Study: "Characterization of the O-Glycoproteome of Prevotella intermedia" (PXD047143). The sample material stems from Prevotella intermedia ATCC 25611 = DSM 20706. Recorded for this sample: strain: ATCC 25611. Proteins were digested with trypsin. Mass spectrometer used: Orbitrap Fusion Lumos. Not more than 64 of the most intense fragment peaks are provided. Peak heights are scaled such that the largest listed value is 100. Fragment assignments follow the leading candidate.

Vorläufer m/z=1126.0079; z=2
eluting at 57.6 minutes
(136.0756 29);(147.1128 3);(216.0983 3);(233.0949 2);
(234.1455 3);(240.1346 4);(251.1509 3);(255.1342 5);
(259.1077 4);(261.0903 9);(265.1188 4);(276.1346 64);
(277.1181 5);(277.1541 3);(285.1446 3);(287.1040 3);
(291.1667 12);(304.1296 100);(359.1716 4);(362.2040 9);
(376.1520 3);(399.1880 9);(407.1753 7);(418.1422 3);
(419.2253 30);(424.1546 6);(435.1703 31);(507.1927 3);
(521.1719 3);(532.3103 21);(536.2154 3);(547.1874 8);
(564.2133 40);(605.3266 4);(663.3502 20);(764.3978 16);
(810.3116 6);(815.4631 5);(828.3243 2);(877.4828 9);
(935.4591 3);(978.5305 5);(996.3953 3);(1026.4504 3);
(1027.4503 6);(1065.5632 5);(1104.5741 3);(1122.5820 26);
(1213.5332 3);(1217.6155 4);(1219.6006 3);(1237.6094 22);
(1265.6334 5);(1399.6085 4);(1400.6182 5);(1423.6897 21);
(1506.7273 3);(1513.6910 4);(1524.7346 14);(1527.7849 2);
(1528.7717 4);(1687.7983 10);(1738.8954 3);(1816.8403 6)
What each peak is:
| m/z | ion |
|---|---|
| 147.1128 | y1+ +K |
| 234.1455 | y2+ +S |
| 291.1667 | y3+ +G |
| 362.2040 | y4+ +A |
| 419.2253 | y5+ +G |
| 532.3103 | y6+ +L |
| 663.3502 | y7+ +M |
| 764.3978 | y8+ +T |
| 877.4828 | y9+ +L |
| 978.5305 | y10+ +T |
| 1065.5632 | y11+ +S |
| 1122.5820 | y12+ +G |
| 1237.6094 | y13+ +D |
| 1423.6897 | y14+ +W |
| 1524.7346 | y15+ +T |
| 1687.7983 | y16+ +Y |
| 1816.8403 | y17+ +E |
| 304.1296 | b2+ +[+26.0157]-NY |
| 435.1703 | b3+ +M |
| 564.2133 | b4+ +E |
| 828.3243 | b6+ +YT |
| 1104.5741 | y12-H2O+ |
| 1219.6006 | y13-H2O+ |
| 1506.7273 | y15-H2O+ |
| 287.1040 | b2-NH3+ |
| 418.1422 | b3-NH3+ |
| 547.1874 | b4-NH3+ |
| 810.3116 | b6-H2O+ |
| 996.3953 | b7-H2O+ |
| 276.1346 | a2+ |
| 407.1753 | a3+ |
| 536.2154 | a4+ |
| 216.0983 | internal AGS |
| 233.0949 | internal TM |
| 261.0903 | internal ME |
| 265.1188 | internal YT |
| 424.1546 | internal YME |
| 136.0756 | imm(Y) |
Putative peptide: [+26.0157]-NYMEYTWDGSTLTMLGAGSK (80%); another sequence or form (20%)